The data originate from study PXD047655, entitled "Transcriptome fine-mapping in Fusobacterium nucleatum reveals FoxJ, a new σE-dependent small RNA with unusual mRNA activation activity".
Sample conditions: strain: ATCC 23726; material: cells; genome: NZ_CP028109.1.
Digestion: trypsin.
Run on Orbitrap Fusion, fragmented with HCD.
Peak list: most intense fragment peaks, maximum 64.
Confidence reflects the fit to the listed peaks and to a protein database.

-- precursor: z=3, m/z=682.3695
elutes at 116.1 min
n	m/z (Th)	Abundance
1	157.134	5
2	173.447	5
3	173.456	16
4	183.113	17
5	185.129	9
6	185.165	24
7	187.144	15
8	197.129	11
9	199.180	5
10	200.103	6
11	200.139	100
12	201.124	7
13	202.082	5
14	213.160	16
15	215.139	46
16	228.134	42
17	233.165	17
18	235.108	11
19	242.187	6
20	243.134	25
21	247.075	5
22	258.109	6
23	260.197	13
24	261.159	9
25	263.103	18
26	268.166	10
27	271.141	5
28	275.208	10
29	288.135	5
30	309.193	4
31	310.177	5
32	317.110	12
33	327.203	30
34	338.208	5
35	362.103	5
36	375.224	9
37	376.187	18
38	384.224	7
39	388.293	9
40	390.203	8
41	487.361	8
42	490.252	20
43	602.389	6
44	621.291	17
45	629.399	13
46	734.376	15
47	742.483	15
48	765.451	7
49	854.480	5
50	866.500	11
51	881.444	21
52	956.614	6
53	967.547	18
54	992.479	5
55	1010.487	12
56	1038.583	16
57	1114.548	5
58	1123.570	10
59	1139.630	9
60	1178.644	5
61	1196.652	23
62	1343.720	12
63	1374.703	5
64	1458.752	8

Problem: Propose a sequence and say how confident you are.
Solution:
1. NLVIFDFGTATTYDVLKK, probability 99%

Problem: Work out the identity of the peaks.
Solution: 200.14 [a2], 228.13 [b2], 327.20 [b3], 1196.65 [y11], 376.19 [int IFD], 967.55 [y8], 1038.58 [y9], 1343.72 [y12], 866.50 [y7], 275.21 [y2], 388.29 [y3], 1139.63 [y10], 1458.75 [y13], 487.36 [y4], 765.45 [y6], 602.39 [y5], 310.18 [b3-NH3], 1178.64 [y11-H2O], 309.19 [b3-H2O]

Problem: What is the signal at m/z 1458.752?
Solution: At m/z 1458.752 the ion is y13, which denotes the last 13 residues (DFGTATTYDVLKK), charge 1+.

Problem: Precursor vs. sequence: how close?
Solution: A theoretical m/z of 682.3700 puts the error at -0.7 ppm.